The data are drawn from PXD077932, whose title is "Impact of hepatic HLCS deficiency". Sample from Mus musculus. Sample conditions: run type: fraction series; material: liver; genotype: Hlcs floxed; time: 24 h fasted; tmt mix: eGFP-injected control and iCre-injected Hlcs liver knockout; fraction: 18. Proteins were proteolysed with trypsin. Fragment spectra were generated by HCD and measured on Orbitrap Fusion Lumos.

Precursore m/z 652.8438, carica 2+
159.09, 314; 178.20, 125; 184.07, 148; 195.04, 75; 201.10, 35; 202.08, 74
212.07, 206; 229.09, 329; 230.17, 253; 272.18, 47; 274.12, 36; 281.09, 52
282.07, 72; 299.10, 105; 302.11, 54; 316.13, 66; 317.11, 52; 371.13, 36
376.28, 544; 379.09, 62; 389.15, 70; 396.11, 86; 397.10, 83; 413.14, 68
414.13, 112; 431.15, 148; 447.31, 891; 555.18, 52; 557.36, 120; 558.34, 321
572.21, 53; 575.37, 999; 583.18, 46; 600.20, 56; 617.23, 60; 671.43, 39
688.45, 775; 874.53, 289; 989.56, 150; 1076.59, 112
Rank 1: NNSDWLQAK[TMT6plex] 0.99
PTMs: a TMT 6/10/11-plex tag on K9
Formula: C54[13C]4H90N15[15N]O18
Precursor mass error: +0.5 ppm
Share of listed intensity explained: 90%
Cleavages seen: 7 of 8
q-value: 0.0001
Source protein: NAD-capped RNA hydrolase NUDT12 (Nudt12, Q9DCN1)
Protein positions: 134-142
Precursor neutral mass: 1303.673 Da
Order taken from the database: none
Ions assigned: imm W (159.09), int NS-H2O (184.07), a2 (201.10), int NS (202.08), b2-NH3 (212.07), b2 (229.09), whole tag (230.17), int DW-CO (274.12), b3-NH3 (299.10), int DW (302.11), b3 (316.13), int NSD (317.11), int SDW-H2O (371.13), y1 (376.28), int SDW (389.15), b4-H2O (413.14), b4-NH3 (414.13), b4 (431.15), y2 (447.31), y3-H2O (557.36), y3-NH3 (558.34), y3 (575.37), b5-NH3 (600.20), b5 (617.23), y4-NH3 (671.43), y4 (688.45), y5 (874.53), y6 (989.56), y7 (1076.59)